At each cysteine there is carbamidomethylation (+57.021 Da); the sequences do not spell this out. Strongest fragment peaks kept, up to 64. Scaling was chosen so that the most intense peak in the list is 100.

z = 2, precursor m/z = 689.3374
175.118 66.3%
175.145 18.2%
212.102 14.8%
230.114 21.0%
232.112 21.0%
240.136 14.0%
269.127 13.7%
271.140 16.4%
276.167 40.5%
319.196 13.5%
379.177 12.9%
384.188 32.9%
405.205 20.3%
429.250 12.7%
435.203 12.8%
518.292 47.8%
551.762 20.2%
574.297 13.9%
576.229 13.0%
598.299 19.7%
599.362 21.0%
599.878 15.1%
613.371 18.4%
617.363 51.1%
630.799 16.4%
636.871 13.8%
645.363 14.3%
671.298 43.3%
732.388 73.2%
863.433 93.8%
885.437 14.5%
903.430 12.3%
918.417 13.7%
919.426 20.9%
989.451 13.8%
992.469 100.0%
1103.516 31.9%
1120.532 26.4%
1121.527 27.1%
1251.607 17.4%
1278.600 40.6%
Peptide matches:
1. VGTQEMDVLETR (0.99)
Modified residues: none; Theoretical neutral mass: 1376.6606 Da; Precursor mass error: -0.2 ppm; Share of listed intensity explained: 63%; Bonds covered: 10 of 11; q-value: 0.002; Precursor neutral mass: 1376.660 Da; Order not shown by the fragments: G2-T3
Fragment assignments: 992.469 y8 | 863.433 y7 | 732.388 y6 | 175.118 y1 | 617.363 y5 | 518.292 y4 | 1278.600 y11 | 276.167 y2 | 1103.516 y9-NH3 | 1121.527 y9 isotope | 1120.532 y9 | 230.114 int(TQ) | 405.205 y3 | 551.762 y9-H2O^2+ | 630.799 y11-H2O^2+ | 212.102 int(TQ-H2O) | 240.136 b3-H2O

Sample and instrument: In terms of species, the sample is from Mustela nigripes. Semen from wild and captive black-footed ferrets kept on different diets (wild prairie dog diet, control horsemeat diet, vitamin E supplemented diet, carcass diet) was profiled by proteomics and transcriptomics to explore links between diet, captivity and fertility. For proteomics, semen from animals of the same diet group was pooled because protein amounts were small. Experimental condition: material: semen (pooled by diet group); method: C18 nanoLC 60 min, Orbitrap Exploris 480, data-dependent acquisition. Protein digestion was performed with trypsin.